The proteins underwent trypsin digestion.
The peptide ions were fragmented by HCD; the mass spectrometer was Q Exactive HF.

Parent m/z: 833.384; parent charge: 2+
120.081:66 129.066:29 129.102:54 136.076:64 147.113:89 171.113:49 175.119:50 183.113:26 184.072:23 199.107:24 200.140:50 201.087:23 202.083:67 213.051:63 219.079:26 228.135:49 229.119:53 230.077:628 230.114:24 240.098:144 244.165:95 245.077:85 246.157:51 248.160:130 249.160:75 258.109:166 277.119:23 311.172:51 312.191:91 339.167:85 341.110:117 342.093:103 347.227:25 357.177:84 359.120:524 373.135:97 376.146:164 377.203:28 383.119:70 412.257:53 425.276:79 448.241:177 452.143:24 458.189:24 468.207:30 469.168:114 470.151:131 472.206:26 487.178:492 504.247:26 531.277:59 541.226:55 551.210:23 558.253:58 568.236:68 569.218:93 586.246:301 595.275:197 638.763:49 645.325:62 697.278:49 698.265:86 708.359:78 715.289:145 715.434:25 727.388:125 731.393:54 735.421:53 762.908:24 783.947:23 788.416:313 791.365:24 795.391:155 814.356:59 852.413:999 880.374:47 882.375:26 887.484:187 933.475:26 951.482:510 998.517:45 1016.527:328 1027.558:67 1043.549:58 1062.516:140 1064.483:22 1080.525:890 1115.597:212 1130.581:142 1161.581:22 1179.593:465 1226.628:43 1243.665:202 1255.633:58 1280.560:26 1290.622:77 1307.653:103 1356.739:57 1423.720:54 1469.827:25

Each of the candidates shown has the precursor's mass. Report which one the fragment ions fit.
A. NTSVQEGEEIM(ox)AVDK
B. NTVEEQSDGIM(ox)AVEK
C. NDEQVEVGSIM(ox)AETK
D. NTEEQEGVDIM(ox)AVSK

C (NDEQVEVGSIM(ox)AETK).

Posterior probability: 99%
Peak identities: y_1-H2O (129.102), y_1 (147.113), QV-CO internal (200.140), AE internal (201.087), a_2 (202.083), b_2-NH3 (213.051), M(ox)A internal (219.079), QV internal (228.135), VE internal (229.119), b_2 (230.077), EQ-CO internal (230.114), EQ-H2O internal (240.098), DE internal (245.077), y_2 (248.160), EQ internal (258.109), EQV-H2O internal (339.167), b_3-H2O (341.110), b_3-NH3 (342.093), EQV internal (357.177), b_3 (359.120), DEQ internal (373.135), y_3 (377.203), y_4 (448.241), b_4-H2O (469.168), b_4-NH3 (470.151), DEQV internal (472.206), b_4 (487.178), y_5-CH4SO (531.277), a_5 (558.253), b_5-H2O (568.236), b_5-NH3 (569.218), b_5 (586.246), y_5 (595.275), y_12-H2O²⁺ (645.325), b_6-H2O (697.278), b_6-NH3 (698.265), y_6 (708.359), b_6 (715.289), y_7-CH4SO (731.393), y_8-CH4SO (788.416), y_7 (795.391), b_7 (814.356), y_8 (852.413), y_9-CH4SO (887.484), y_9-H2O (933.475), y_9 (951.482), y_10-CH4SO (1016.527), y_10-H2O (1062.516), y_10 (1080.525), y_11-CH4SO (1115.597), y_11-H2O (1161.581), y_11 (1179.593), y_12-NH3 (1290.622), y_12 (1307.653)